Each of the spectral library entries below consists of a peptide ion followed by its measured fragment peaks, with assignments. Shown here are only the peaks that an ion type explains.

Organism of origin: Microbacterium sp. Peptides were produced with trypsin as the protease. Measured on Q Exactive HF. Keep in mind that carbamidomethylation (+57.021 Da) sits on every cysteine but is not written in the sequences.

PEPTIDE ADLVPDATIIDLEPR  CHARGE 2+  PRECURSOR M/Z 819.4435
272.171	21	y2
284.122	6	int(PDA)
300.156	53	b3
514.298	7	y4
742.409	8	y6
855.497	5	y7
956.543	6	y8
1027.582	13	y9
1239.658	100	y11
Certainty: 0.99

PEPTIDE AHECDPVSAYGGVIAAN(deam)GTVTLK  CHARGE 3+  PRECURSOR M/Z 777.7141
209.102	13	b2
361.243	49	y3
613.206	52	b5
618.380	37	y6
733.408	53	y7
804.447	81	y8
809.322	23	b7
875.487	100	y9
878.340	14	b8-H2O
967.392	68	b9
988.568	64	y10
1130.453	15	b10
1244.493	61	b12
Certainty: 0.99

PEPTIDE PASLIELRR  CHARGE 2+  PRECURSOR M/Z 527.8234
86.097	6	imm(L/I)
112.087	16	imm(R-NH3)
141.102	65	a2
169.097	56	b2
175.119	100	y1
238.118	15	b3-H2O
256.129	48	b3
341.217	15	a4
351.202	12	b4-H2O
369.212	20	b4
443.774	5	y7^2
444.305	24	y3
518.817	13	parent-H2O^2
556.320	17	y4-NH3
573.344	15	y4
611.340	5	b6
669.410	14	y5-NH3
686.431	19	y5
869.517	30	y7-NH3
880.523	24	b8
886.549	7	y7
940.561	20	y8-NH3
957.576	5	y8
Certainty: 0.99